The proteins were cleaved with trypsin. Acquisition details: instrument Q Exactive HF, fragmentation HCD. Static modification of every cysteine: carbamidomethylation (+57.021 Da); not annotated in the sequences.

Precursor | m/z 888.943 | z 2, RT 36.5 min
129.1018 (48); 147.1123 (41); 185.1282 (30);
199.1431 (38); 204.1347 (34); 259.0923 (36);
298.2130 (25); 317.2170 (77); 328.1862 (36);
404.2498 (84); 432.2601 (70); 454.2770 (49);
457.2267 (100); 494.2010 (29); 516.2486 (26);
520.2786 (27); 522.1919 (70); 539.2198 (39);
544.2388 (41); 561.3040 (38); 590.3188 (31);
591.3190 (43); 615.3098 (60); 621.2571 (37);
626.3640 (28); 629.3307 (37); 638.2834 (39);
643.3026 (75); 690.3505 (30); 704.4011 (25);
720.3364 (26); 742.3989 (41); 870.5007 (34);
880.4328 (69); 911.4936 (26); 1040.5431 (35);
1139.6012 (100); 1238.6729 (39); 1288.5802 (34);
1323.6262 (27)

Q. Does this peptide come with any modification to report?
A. No, there is none to report.

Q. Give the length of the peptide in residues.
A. A total of 17 residues.

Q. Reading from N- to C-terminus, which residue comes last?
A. Lysine (K).

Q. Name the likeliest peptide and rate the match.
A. QDGTHVVEAVDATHIGK
Confidence in the match: confident, 99%

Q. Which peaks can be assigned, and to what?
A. y(1) at 147.1123, y(2) at 204.1347, y(3) at 317.2170, y(4) at 454.2770, y(6) at 626.3640, y(9) at 911.4936, y(10) at 1040.5431, y(11) at 1139.6012, y(12) at 1238.6729, b(5) at 539.2198, b(6) at 638.2834, b(13) at 1323.6262, y(1)-H2O at 129.1018, y(11)-H2O++ at 561.3040, b(5)-NH3 at 522.1919, b(6)-NH3 at 621.2571, b(7)-NH3 at 720.3364, p-NH3++ at 880.4328, int. VV at 199.1431, int. VVE at 328.1862